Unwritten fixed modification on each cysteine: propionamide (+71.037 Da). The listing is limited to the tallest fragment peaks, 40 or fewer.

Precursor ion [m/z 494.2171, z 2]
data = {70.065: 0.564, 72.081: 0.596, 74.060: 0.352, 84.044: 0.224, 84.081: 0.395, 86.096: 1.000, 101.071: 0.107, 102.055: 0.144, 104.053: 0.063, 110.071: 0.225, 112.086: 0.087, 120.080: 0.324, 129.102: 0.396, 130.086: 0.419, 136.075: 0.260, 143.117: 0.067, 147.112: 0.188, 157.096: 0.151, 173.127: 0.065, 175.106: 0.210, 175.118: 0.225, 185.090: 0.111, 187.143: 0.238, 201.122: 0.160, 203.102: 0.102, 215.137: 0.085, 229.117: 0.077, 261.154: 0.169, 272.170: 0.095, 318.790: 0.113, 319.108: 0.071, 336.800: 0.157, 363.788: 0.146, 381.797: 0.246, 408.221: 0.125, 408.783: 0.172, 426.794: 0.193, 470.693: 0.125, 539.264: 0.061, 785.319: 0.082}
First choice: TTDMMFGGK
Assignment confidence: very strong, 99%
Alternatives: none in contention
Monoisotopic mass: 986.4201 Da
Precursor mass error: -0.5 ppm
Share of listed intensity explained: 34%
Cleavages seen: 5 of 8
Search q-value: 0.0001
Assigned peaks: 74.060 = a1+; 84.081 = immonium K-NH3; 104.053 = immonium M; 120.080 = immonium F; 129.102 = y1-H2O+; 130.086 = y1-NH3+; 147.112 = y1+; 175.106 = a2+; 185.090 = b2-H2O+; 203.102 = b2+; 261.154 = y3+; 408.221 = y4+; 539.264 = y5+

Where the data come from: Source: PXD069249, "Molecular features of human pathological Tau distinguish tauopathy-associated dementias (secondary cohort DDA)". The sample was obtained from Homo sapiens. Conditions of this sample: material: brain tissue, Brodmann area 39; extract: sarkosyl-insoluble fraction; clinical group: corticobasal degeneration. The digest was prepared with trypsin. Mass spectrometer: Q Exactive HF. Fragmentation method: HCD.